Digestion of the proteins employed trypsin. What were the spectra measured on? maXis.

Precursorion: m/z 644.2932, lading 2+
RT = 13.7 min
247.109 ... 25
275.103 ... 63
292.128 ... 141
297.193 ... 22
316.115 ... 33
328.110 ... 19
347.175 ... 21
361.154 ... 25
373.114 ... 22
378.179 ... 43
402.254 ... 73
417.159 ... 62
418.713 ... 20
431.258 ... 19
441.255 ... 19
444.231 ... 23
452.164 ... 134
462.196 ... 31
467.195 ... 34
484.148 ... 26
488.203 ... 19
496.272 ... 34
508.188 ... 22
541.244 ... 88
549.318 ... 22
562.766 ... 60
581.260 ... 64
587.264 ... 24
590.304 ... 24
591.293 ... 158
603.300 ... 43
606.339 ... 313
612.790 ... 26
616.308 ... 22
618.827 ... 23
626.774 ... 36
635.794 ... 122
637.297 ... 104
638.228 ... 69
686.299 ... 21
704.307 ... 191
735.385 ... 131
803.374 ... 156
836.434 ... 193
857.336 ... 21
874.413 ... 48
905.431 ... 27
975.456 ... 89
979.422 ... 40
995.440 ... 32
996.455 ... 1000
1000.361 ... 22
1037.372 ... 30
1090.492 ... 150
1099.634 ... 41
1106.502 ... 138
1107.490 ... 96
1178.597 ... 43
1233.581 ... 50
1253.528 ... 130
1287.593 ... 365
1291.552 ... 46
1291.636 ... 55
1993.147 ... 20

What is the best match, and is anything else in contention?
YQC(cam)TEGFVQR (0.99)

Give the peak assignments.
b_2-NH3 = 275.10; b_2 = 292.13; y_3 = 402.25; y_7++ = 418.71; b_3 = 452.16; y_4 = 549.32; y_9++ = 562.77; y_5 = 606.34; p-NH3++ = 635.79; y_6 = 735.39; y_7 = 836.43; y_8-NH3 = 979.42; y_8 = 996.46; y_9-H2O = 1106.50; y_9-NH3 = 1107.49; p = 1287.59